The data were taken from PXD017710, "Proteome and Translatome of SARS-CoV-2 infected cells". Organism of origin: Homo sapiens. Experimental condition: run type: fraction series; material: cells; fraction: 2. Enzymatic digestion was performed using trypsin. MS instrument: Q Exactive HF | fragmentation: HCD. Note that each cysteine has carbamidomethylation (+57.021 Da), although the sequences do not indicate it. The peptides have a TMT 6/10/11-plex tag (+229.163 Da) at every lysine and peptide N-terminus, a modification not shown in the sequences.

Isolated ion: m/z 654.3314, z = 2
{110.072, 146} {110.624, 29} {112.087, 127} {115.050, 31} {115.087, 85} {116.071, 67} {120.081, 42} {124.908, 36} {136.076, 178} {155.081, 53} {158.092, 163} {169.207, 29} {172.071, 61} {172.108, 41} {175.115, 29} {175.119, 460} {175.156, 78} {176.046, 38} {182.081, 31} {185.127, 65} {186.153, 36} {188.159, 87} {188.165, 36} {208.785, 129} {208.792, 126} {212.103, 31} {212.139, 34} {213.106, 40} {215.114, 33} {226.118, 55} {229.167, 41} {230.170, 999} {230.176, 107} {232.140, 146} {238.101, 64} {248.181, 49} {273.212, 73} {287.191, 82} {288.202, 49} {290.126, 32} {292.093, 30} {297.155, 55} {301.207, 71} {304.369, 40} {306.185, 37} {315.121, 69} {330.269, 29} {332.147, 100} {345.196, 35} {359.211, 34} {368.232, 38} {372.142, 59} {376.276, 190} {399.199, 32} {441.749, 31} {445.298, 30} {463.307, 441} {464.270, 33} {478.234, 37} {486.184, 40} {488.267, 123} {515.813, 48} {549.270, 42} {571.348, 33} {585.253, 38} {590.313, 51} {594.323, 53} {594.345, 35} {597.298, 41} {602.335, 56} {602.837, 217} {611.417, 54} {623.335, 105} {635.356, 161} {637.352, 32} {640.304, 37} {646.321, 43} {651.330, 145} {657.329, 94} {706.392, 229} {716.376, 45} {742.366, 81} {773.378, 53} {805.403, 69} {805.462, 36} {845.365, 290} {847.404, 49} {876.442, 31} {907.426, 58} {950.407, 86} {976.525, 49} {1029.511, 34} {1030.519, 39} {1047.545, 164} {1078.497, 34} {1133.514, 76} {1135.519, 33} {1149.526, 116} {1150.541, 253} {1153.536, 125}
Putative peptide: GNSYPGAAEGR
Confidence in the match: 0.99
PTMs: only the fixed ones
Chemical formula: C52[13C]4H87N16[15N]O19
Calculated mass: 1306.6469 Da
Precursor mass error: +1.1 ppm
Explained intensity: 32%
Bonds covered: 8 of 10
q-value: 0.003
Protein: Zinc finger protein 629 (ZNF629, Q9UEG4)
Residues: 623-633
Protein's organism: Homo sapiens
Order not fixed by the main ion series: P5-G6, A8-E9
What each peak is: y1 (175.12), y2 (232.14), y7 (657.33), y9 (907.43), b1 (287.19), b3 (488.27), b4 (651.33), b6 (805.40), b7 (876.44), y1-NH3 (158.09), y2-NH3 (215.11), y7-NH3 (640.30), a4 (623.34), Imm-R-NH3 (112.09), Imm-Y (136.08), tag ion (230.17)